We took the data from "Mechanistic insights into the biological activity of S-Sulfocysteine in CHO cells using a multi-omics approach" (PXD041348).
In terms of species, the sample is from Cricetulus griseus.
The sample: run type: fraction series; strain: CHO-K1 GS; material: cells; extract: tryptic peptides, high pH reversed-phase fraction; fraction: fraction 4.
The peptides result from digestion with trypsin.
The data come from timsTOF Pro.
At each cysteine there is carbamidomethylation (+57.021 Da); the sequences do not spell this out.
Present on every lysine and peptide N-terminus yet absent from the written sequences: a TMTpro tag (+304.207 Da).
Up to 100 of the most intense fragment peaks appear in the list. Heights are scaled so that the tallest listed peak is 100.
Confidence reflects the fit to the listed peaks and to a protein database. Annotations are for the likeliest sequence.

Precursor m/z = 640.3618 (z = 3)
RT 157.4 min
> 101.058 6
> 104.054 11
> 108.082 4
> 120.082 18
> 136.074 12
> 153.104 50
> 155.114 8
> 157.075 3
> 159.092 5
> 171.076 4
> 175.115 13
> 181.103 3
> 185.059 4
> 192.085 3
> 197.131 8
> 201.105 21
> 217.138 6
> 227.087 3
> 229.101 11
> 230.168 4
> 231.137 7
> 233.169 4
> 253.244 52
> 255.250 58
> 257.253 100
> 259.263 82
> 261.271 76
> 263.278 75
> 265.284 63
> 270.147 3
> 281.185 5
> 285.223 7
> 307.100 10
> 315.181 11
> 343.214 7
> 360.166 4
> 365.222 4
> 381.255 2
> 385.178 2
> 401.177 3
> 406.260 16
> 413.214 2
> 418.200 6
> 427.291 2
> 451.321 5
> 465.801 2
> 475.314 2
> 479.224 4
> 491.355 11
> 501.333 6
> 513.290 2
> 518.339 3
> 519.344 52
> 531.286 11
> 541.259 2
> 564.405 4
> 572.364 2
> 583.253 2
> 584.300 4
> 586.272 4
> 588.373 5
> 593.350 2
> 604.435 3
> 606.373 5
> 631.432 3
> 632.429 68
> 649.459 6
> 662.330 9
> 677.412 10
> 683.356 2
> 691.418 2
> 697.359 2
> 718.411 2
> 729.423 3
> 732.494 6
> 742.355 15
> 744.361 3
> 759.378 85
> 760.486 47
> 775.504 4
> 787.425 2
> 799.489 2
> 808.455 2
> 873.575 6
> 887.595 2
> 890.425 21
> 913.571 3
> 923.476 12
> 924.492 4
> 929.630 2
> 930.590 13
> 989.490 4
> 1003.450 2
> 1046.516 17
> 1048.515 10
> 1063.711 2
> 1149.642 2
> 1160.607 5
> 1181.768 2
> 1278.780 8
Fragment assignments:
418.200 y(3)+ +NER
531.286 y(4)+ +L
662.330 y(5)+ +M
759.378 y(6)+ +P
890.425 y(7)+ +M
989.490 y(8)+ +V
1046.516 y(9)+ +G
406.260 b(1)+ +T
519.344 b(2)+ +L
632.429 b(3)+ +L
760.486 b(4)+ +Q
873.575 b(5)+ +I
930.590 b(6)+ +G
401.177 y(3)-NH3+
742.355 y(6)-NH3+
501.333 b(2)-H2O+
913.571 b(6)-NH3+
491.355 a(2)+
604.435 a(3)+
732.494 a(4)+
104.054 immonium M
Peptide call: TLLQIGVMPMLNER
Certainty: 99%
Monoisotopic mass: 1918.0705 Da
Bonds covered: 11 of 13
Protein match: Phospholipid transfer protein (Pltp, G3H8V4)
Measured neutral mass: 1918.064 Da
Another precursor seems to contribute: TVTAMDVVYALK/3 at m/z 640.38, with y(1)+ 451.321, y(2)+ 564.405, b(3)+ 606.373, b(4)+ 677.412, b(5)+ 808.455, b(6)+ 923.476